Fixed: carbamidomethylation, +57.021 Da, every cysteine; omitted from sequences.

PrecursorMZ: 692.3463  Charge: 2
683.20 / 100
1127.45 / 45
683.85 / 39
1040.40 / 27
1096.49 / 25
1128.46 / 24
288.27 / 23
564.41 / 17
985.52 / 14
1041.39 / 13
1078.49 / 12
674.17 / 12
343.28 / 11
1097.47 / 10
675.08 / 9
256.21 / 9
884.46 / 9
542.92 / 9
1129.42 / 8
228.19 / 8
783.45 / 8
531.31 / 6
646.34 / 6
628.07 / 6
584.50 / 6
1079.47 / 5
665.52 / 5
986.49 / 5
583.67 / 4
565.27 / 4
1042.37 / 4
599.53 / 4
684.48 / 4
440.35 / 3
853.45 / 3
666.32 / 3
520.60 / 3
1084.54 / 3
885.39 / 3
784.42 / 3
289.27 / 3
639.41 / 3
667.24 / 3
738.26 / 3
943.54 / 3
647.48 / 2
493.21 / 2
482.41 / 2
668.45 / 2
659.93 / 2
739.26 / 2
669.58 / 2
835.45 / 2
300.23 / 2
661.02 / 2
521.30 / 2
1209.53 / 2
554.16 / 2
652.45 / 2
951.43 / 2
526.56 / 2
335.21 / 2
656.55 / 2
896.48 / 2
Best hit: EGIVTTHDQDLR (almost certain)
Molecular formula: C57H94N18O22 | Calculated monoisotopic mass: 1382.6790 Da | Mass error: -0.7 ppm | Intensity explained: 45% | Backbone bonds with an ion: 9 of 11 | Measured neutral mass: 1382.678 Da | Residues the ladder does not order: E1-G2, Q9-D10
Matched peaks:
mz,ion
288.27,y2
300.23,b3
531.31,y4
542.92,y9++
599.53,y10++
646.34,y5
647.48,y5 isotope
683.20,parent-H2O++
738.26,b7
783.45,y6
784.42,y6 isotope
835.45,b8-H2O
853.45,b8
884.46,y7
885.39,y7 isotope
985.52,y8
986.49,y8 isotope
1078.49,b10-H2O
1084.54,y9
1096.49,b10
1097.47,b10 isotope
1209.53,b11

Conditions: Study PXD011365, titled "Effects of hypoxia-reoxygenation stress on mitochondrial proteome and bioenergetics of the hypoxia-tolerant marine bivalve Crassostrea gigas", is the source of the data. Sampled organism(s): Magallana gigas. Sample details: material: gill mitochondria; extract: phosphoprotein-enriched mitochondrial proteins. enzyme=trypsin. Acquired with CID fragmentation. MS2 resolution: low (0.5 m/z tolerance).